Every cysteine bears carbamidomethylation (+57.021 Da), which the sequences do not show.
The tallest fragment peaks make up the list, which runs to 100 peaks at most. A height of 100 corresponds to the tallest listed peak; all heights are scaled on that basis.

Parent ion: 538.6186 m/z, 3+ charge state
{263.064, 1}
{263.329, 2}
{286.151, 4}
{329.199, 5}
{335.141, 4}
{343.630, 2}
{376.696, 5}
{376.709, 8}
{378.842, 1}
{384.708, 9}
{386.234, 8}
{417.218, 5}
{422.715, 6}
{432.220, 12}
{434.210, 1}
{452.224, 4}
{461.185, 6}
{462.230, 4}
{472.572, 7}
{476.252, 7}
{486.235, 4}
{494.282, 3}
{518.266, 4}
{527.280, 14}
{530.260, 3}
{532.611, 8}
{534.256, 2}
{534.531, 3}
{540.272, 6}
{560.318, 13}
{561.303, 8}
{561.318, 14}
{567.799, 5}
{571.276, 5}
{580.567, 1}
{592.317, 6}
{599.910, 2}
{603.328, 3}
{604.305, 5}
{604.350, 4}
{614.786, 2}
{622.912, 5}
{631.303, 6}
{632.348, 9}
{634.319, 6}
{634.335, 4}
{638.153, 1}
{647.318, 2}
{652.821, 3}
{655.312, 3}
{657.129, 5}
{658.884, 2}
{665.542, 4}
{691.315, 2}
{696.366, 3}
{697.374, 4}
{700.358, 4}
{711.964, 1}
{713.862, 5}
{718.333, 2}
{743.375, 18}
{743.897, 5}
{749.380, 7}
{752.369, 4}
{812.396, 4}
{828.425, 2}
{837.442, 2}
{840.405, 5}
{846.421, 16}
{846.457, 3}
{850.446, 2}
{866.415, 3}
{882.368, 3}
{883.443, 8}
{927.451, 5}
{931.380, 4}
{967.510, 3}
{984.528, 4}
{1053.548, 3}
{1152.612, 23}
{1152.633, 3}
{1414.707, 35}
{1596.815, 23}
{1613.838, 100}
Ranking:
1. KAFDVAVDAHKEQR, probability 99%
Modifications: none | Precursor mass error: +1.1 ppm | Cleavages seen: 11 of 13 | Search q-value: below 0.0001 | Order not fixed by the main ion series: E12-R14
Peak assignments:
m/z 286.151: y(2)-NH3
m/z 329.199: b(3)-H2O
m/z 384.708: y(6)^2
m/z 432.220: y(3)
m/z 452.224: int(DAHK)
m/z 462.230: b(4)
m/z 518.266: y(9)-H2O^2
m/z 527.280: y(9)^2
m/z 532.611: precursor-H2O^3
m/z 560.318: y(4)
m/z 561.303: b(5)
m/z 567.799: y(10)-H2O^2
m/z 632.348: b(6)
m/z 634.319: y(11)^2
m/z 697.374: y(5)
m/z 743.375: y(13)^2
m/z 828.425: b(8)-H2O
m/z 846.421: b(8)
m/z 866.415: y(7)-NH3
m/z 883.443: y(7)
m/z 1053.548: y(9)
m/z 1152.612: y(10)
m/z 1414.707: y(12)
m/z 1613.838: precursor

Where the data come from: The origin of the sample is Flavobacterium johnsoniae. The sample: medium: CYE medium. Proteins were digested with trypsin. The measurements were made on timsTOF Pro.